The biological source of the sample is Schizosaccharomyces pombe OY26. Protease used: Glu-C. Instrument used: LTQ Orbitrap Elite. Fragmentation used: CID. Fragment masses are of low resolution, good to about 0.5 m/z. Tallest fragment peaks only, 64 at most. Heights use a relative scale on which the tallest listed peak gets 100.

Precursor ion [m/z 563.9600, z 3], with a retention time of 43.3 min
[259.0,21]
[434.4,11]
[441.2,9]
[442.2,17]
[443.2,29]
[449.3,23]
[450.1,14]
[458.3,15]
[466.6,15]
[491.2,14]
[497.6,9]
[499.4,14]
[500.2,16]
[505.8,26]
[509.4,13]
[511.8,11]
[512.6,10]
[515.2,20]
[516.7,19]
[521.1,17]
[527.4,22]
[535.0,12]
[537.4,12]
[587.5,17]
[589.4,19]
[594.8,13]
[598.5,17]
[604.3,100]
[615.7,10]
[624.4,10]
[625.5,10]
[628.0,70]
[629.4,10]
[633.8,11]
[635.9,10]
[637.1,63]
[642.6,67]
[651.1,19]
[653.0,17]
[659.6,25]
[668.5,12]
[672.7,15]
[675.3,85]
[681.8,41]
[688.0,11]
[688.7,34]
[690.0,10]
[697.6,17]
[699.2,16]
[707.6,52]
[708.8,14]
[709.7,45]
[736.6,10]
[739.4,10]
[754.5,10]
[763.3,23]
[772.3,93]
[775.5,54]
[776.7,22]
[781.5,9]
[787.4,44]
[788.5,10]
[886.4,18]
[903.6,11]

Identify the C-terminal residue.
Glutamate, i.e. E.

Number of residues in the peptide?
Its length is 15 residues.

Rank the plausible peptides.
1. [Acetyl]-SAKSENKQSVKALEE (99%)

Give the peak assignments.
443.2 → y4-18 or y8-18^2
458.3 → b8^2
589.4 → y5
651.1 → b12^2
681.8 → y12^2
707.6 → b13^2
772.3 → b14^2
775.5 → y7
787.4 → b7
788.5 → b7+i

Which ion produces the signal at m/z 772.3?
m/z 772.3 is due to b14^2, that is, the first 14 residues (SAKSENKQSVKALE), charge 2+.

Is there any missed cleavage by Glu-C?
Total missed: 2 (after E5 and E14).